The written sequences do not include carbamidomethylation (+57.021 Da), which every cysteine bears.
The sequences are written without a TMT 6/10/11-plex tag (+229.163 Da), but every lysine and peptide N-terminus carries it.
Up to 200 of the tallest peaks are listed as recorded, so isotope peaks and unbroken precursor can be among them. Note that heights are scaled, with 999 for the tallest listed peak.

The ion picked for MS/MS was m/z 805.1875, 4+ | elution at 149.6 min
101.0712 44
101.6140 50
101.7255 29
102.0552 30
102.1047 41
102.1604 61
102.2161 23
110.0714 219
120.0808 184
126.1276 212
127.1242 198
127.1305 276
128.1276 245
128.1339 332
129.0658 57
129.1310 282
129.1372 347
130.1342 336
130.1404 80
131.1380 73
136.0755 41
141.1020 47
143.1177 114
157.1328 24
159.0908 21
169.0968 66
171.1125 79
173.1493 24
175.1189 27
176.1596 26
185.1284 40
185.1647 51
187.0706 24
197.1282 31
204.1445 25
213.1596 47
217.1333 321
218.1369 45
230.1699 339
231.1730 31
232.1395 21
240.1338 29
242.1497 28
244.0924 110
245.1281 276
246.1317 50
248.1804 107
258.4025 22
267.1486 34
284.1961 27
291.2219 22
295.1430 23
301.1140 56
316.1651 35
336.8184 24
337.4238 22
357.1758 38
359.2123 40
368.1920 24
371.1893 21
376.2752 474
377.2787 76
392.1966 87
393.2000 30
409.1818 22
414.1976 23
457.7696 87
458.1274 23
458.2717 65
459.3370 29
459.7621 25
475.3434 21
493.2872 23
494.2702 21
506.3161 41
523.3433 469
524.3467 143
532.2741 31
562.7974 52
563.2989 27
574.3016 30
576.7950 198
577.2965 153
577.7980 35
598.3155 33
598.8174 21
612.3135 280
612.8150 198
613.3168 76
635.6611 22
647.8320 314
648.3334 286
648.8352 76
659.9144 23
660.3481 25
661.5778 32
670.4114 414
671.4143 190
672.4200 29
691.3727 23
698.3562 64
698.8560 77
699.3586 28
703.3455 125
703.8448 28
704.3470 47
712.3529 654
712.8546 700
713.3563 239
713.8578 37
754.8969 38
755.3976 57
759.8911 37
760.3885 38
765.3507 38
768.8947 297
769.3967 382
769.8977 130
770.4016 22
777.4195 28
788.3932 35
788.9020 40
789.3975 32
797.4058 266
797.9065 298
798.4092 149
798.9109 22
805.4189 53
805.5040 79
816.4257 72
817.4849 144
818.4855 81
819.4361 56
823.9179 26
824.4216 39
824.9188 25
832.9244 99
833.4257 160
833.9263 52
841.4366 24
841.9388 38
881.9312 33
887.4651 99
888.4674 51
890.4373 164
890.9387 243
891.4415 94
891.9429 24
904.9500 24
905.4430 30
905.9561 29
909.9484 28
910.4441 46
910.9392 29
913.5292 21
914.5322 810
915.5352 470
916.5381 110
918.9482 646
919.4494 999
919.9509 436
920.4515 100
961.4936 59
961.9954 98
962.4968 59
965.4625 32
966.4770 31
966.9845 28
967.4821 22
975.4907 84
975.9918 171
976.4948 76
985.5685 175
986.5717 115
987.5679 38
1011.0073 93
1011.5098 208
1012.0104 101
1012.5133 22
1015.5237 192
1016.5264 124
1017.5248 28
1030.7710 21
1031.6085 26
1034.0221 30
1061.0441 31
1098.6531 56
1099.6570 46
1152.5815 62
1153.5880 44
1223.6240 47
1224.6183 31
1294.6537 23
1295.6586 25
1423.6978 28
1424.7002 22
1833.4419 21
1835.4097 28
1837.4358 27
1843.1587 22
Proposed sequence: ESQELAQHAAEIGADGIAVIAPFFFK
ID confidence: very strong
Other candidates: n/a
Molecular formula: C143[13C]8H231N33[15N]2O42 | Calculated monoisotopic mass: 3216.7225 Da | Mass error: -0.5 ppm | Explained intensity: 89% | Backbone bonds with an ion: 24 of 25 | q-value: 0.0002 | Source protein: N-acetylneuraminate lyase (Npl, Q9DCJ9) | Protein's organism: Mus musculus | Order taken from the database: S2-Q3
Ion assignments:
mz,ion
101.0712,immonium Q
102.0552,immonium E
110.0714,immonium H
120.0808,immonium F
126.1276,tag reporter
127.1242,tag reporter
127.1305,tag reporter
128.1276,tag reporter
128.1339,tag reporter
129.0658,int. GA
129.1310,tag reporter
129.1372,tag reporter
130.1342,tag reporter
130.1404,tag reporter
131.1380,tag reporter
141.1020,int. AP-CO
143.1177,int. IG-CO
157.1328,int. LA-CO
169.0968,int. AP
171.1125,int. IG
185.1284,int. LA
185.1647,int. VI-CO
187.0706,int. AD
213.1596,int. VI
217.1333,int. PF-CO
218.1369,int. PF-CO 13C
230.1699,whole tag
231.1730,whole tag 13C
242.1497,int. IGA
244.0924,int. GAD
245.1281,int. PF
246.1317,int. PF 13C
267.1486,int. FF-CO
284.1961,int. IAV
295.1430,int. FF
301.1140,int. GADG
316.1651,int. APF
357.1758,int. IGAD
359.2123,b1
371.1893,int. QEL
376.2752,y1
377.2787,y1 13C
392.1966,int. PFF
393.2000,int. PFF 13C
409.1818,int. HAAE
457.7696,y5^2
458.2717,y5^2 13C
493.2872,y6^2
506.3161,y2-NH3
523.3433,y2
524.3467,y2 13C
574.3016,b3
576.7950,b8^2
577.2965,b8^2 13C
577.7980,b8^2 13C2
612.3135,b9^2
612.8150,b9^2 13C
613.3168,b9^2 13C2
647.8320,b10^2
648.3334,b10^2 13C
648.8352,b10^2 13C2
670.4114,y3
671.4143,y3 13C
672.4200,y3 13C2
703.3455,b4
704.3470,b4 13C
712.3529,b11^2
712.8546,b11^2 13C
713.3563,b11^2 13C2
713.8578,b11^2 13C3
759.8911,b12-H2O^2
760.3885,b12-NH3^2
768.8947,b12^2
769.3967,b12^2 13C
769.8977,b12^2 13C2
770.4016,b12^2 13C3
788.3932,b13-H2O^2
788.9020,b13-H2O^2 13C
789.3975,b13-H2O^2 13C2
797.4058,b13^2
797.9065,b13^2 13C
798.4092,b13^2 13C2
798.9109,b13^2 13C3
816.4257,b5
817.4849,y4
818.4855,y4 13C
823.9179,b14-H2O^2
824.4216,b14-H2O^2 13C
824.9188,b14-H2O^2 13C2
832.9244,b14^2
833.4257,b14^2 13C
833.9263,b14^2 13C2
881.9312,b15-NH3^2
887.4651,b6
888.4674,b6 13C
890.4373,b15^2
890.9387,b15^2 13C
891.4415,b15^2 13C2
891.9429,b15^2 13C3
909.9484,b16-H2O^2
910.4441,b16-H2O^2 13C
910.9392,b16-H2O^2 13C2
914.5322,y5
915.5352,y5 13C
916.5381,y5 13C2
918.9482,b16^2
919.4494,b16^2 13C
919.9509,b16^2 13C2
920.4515,b16^2 13C3
975.4907,b17^2
975.9918,b17^2 13C
976.4948,b17^2 13C2
985.5685,y6
986.5717,y6 13C
987.5679,y6 13C2
1011.0073,b18^2
1011.5098,b18^2 13C
1012.0104,b18^2 13C2
1012.5133,b18^2 13C3
1015.5237,b7
1016.5264,b7 13C
1017.5248,b7 13C2
1098.6531,y7
1099.6570,y7 13C
1152.5815,b8
1153.5880,b8 13C
1223.6240,b9
1224.6183,b9 13C
1294.6537,b10
1295.6586,b10 13C
1423.6978,b11
1424.7002,b11 13C

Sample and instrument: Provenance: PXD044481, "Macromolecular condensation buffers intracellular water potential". Derived from Mus musculus. Sample conditions: material: primary lung fibroblasts; tmt channels: control, hypoosmotic, hyperosmotic, low temperature, high temperature (duplicates) mixed in one run. Protein digestion was performed with trypsin. MS/MS on Q Exactive, fragmentation by HCD.